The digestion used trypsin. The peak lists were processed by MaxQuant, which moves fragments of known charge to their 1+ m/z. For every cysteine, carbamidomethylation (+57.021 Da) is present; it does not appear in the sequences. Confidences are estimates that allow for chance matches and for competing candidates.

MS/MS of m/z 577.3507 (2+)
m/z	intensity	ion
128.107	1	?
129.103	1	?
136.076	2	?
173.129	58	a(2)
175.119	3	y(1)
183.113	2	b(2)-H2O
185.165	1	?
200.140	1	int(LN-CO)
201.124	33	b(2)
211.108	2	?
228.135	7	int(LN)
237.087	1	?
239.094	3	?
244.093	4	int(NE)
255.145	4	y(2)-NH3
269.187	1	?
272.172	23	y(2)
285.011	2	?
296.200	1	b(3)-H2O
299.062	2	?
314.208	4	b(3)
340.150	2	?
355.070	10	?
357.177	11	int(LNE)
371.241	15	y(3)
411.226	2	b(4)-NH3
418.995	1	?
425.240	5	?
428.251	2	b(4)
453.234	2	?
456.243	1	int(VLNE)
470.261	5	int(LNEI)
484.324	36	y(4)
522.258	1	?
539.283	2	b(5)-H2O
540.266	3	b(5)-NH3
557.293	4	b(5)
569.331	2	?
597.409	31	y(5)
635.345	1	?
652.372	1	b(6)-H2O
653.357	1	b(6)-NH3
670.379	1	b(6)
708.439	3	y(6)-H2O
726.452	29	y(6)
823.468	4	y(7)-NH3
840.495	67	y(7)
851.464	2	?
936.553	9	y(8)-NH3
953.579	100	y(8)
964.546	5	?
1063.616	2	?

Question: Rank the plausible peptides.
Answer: TVLNEILVPR
Confidence: very high
Lower-ranked matches: n/a

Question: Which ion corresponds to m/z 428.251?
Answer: m/z 428.251 represents b(4), namely the first 4 residues (TVLN), charge 1+.

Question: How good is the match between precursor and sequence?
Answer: With a calculated m/z of 577.3506, the error comes to +0.2 ppm.

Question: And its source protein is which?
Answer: Glutaminyl-peptide cyclotransferase (LOC113492186, A0A7E5VAM5, Trichoplusia ni), residues 57 to 66.